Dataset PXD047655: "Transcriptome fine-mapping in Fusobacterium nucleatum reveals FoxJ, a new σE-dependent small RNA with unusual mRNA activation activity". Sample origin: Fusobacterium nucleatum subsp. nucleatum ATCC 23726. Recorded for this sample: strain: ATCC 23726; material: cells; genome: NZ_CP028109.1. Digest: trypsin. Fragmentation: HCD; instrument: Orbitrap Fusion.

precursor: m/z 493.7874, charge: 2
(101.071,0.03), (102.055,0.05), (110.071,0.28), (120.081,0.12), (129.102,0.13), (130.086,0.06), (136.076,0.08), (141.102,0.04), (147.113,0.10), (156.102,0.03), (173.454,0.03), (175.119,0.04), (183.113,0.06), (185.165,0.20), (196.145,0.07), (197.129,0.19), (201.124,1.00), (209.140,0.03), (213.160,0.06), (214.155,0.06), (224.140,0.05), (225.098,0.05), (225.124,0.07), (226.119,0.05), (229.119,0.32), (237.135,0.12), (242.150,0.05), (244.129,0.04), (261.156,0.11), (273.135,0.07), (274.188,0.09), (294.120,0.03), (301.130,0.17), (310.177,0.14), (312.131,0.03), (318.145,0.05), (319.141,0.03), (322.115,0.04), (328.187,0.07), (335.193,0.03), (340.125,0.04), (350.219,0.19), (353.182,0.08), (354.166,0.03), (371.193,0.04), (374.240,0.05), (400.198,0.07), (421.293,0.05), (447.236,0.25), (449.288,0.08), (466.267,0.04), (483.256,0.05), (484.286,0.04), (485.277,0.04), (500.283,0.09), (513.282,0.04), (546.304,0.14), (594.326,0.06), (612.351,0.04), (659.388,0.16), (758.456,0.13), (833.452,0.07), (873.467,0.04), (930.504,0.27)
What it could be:
* DLVIVHYK [almost certain, 99%]
PTMs: none; Monoisotopic mass: 985.5597 Da; Matched intensity: 62%; From protein: Phosphoribosylaminoimidazole-succinocarboxamide synthase (purC, Q8REV1); Taxon: Fusobacterium nucleatum; Neutral mass: 985.560 Da; Residues whose order the peaks leave open: D1-L2
Identified fragments:
Imm-H 110.071
y1-H2O 129.102
y1-NH3 130.086
Imm-Y 136.076
y1 147.113
internal LV-CO 185.165
a2 201.124
internal VH-CO 209.140
internal LV 213.160
b2 229.119
internal VH 237.135
internal HY-CO 273.135
internal HY 301.130
y2 310.177
b3 328.187
internal IVH 350.219
internal VHY 400.198
y3 447.236
internal VIVH 449.288
parent-NH3++ 485.277
internal IVHY 513.282
y4 546.304
y5 659.388
y6 758.456